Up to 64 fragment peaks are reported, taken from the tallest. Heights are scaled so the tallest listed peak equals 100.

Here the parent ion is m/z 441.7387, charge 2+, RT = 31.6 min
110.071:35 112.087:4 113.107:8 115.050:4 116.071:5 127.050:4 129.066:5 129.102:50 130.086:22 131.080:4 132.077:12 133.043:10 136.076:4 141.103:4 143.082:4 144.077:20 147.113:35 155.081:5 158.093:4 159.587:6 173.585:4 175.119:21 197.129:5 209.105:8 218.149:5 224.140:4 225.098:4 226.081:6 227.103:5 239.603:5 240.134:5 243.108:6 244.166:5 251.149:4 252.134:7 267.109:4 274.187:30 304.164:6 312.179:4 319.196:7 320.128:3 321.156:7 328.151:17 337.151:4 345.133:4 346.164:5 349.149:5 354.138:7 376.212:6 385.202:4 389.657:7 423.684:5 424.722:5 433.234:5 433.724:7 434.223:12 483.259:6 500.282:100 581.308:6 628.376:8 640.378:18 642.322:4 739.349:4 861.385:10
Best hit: STLHEAPK
Conf.: 0.90
Elemental formula: C38H63N11O13; Precursor error: +2.5 ppm; Share of listed intensity explained: 24%; Cleavages seen: 3 of 7; Species: Mus musculus; Residues whose order the peaks leave open: S1-L3, H4-A6
Fragment matches:
110.071 35 imm. H
112.087 4 ?
113.107 8 ?
115.050 4 ?
116.071 5 ?
127.050 4 ?
129.066 5 ?
129.102 50 y1-H2O
130.086 22 y1-NH3
131.080 4 ?
132.077 12 ?
133.043 10 ?
136.076 4 ?
141.103 4 ?
143.082 4 ?
144.077 20 ?
147.113 35 y1
155.081 5 ?
158.093 4 ?
159.587 6 ?
173.585 4 ?
175.119 21 ?
197.129 5 ?
209.105 8 ?
218.149 5 ?
224.140 4 ?
225.098 4 ?
226.081 6 ?
227.103 5 ?
239.603 5 ?
240.134 5 ?
243.108 6 ?
244.166 5 y2
251.149 4 ?
252.134 7 ?
267.109 4 ?
274.187 30 ?
304.164 6 ?
312.179 4 ?
319.196 7 ?
320.128 3 ?
321.156 7 ?
328.151 17 ?
337.151 4 ?
345.133 4 ?
346.164 5 ?
349.149 5 ?
354.138 7 ?
376.212 6 ?
385.202 4 ?
389.657 7 ?
423.684 5 ?
424.722 5 ?
433.234 5 ?
433.724 7 ?
434.223 12 ?
483.259 6 ?
500.282 100 ?
581.308 6 y5
628.376 8 ?
640.378 18 ?
642.322 4 ?
739.349 4 ?
861.385 10 ?

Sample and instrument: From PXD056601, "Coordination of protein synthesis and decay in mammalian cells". The sample comes from Mus musculus. The peptides come from proteins digested with trypsin. Acquisition details: instrument Orbitrap Exploris 480, fragmentation HCD.